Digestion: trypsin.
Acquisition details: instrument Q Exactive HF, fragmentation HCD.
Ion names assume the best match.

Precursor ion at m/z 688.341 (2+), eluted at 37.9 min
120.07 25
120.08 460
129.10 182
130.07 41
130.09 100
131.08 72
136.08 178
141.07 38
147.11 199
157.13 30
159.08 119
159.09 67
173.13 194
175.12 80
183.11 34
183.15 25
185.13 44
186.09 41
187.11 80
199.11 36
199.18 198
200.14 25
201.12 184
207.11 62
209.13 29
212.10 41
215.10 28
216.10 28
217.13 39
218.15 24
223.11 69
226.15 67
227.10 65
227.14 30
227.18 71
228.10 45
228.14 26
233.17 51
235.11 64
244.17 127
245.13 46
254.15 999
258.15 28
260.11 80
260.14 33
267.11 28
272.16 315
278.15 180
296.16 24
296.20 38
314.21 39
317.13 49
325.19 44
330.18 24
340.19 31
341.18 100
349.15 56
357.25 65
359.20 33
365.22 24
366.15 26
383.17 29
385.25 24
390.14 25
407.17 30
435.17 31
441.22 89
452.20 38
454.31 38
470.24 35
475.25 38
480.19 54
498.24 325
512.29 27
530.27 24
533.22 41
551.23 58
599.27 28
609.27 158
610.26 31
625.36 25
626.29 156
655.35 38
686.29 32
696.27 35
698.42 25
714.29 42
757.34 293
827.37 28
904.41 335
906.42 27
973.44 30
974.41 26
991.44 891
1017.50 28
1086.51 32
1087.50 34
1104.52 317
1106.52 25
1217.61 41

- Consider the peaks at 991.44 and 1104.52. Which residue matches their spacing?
  The two peaks differ by 113.08; this matches leucine or isoleucine (L/I), residue mass 113.08.

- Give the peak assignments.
  147.11 [y(1) +K], 278.15 [y(2) +M], 441.22 [y(3) +Y], 498.24 [y(4) +G], 626.29 [y(5) +Q], 757.34 [y(6) +M], 904.41 [y(7) +F], 991.44 [y(8) +S], 1104.52 [y(9) +L], 1217.61 [y(10) +L], 159.08 [b(2) +AS], 272.16 [b(3) +L], 385.25 [b(4) +L], 129.10 [y(1)-H2O], 130.09 [y(1)-NH3], 260.14 [y(2)-H2O], 609.27 [y(5)-NH3], 974.41 [y(8)-NH3], 1086.51 [y(9)-H2O], 1087.50 [y(9)-NH3], 141.07 [b(2)-H2O], 254.15 [b(3)-H2O], 131.08 [a(2)], 244.17 [a(3)], 357.25 [a(4)], 173.13 [internal SL-CO], 183.11 [internal SL-H2O], 186.09 [internal QG], 199.18 [internal LL-CO], 201.12 [internal SL], 207.11 [internal SF-CO], 227.18 [internal LL], 235.11 [internal SF], 260.11 [internal MQ], 296.20 [internal SLL-H2O], 314.21 [internal SLL], 317.13 [internal MQG], 349.15 [internal QGY], 366.15 [internal SFM], 480.19 [internal MQGY], 120.08 [F immonium], 136.08 [Y immonium]

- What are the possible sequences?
  ASLLSFMQGYMK, probability 0.99